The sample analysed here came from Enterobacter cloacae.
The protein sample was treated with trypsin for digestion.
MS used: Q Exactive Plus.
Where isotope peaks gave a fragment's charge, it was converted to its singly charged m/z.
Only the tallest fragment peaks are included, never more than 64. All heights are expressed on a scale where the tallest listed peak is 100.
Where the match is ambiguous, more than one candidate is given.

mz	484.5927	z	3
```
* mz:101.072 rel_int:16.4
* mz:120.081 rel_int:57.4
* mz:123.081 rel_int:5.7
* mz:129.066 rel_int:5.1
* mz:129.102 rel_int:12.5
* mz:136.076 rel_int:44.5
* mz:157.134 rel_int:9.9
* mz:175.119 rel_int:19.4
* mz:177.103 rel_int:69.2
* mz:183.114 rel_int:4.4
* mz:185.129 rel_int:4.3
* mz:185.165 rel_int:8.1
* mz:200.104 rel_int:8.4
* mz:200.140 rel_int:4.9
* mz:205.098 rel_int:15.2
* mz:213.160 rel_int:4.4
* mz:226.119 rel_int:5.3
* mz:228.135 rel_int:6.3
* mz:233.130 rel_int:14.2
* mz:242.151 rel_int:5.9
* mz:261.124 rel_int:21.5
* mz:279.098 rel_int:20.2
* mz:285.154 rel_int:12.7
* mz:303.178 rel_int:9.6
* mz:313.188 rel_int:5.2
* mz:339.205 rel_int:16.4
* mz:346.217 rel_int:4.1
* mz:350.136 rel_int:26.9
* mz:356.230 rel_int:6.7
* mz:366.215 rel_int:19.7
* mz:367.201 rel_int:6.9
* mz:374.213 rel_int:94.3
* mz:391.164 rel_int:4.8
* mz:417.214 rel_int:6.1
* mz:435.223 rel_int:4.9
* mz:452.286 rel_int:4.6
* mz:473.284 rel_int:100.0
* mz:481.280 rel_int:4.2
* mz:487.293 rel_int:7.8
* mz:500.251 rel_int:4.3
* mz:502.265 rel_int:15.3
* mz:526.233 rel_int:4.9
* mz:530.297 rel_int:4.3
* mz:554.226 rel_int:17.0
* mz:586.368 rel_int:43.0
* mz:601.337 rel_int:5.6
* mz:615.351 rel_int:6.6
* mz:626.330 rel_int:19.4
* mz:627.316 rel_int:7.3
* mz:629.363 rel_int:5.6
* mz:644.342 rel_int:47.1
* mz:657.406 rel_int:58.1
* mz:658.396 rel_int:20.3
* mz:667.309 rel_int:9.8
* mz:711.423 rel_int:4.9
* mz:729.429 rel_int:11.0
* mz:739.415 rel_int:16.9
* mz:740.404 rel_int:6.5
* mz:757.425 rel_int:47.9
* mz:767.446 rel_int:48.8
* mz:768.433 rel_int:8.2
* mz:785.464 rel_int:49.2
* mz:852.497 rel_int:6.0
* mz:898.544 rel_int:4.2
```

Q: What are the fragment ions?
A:
ion	m/z
immonium Q	101.072
immonium F	120.081
immonium Y	136.076
int(AI-CO)	157.134
y1	175.119
a2	177.103
int(AI)	185.129
int(LV-CO)	185.165
int(QA)	200.104
b2	205.098
int(LV)	213.160
int(IQ)	242.151
int(YD)	279.098
y2	303.178
int(AIQ)	313.188
int(YDA)	350.136
y3	374.213
y4	473.284
a5	526.233
b5	554.226
y5	586.368
y6	657.406
b6	667.309
y7-NH3	768.433
y7	785.464
y8	898.544

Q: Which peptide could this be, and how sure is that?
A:
1. GFYDAIQALVAQR (near certain)

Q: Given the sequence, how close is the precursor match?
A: Theory gives m/z 484.5929; the error is then -0.4 ppm.

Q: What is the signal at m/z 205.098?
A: Assignment for m/z 205.098: b2, i.e. the first 2 residues (GF), charge 1+.

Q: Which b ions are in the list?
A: b2, b5 and b6.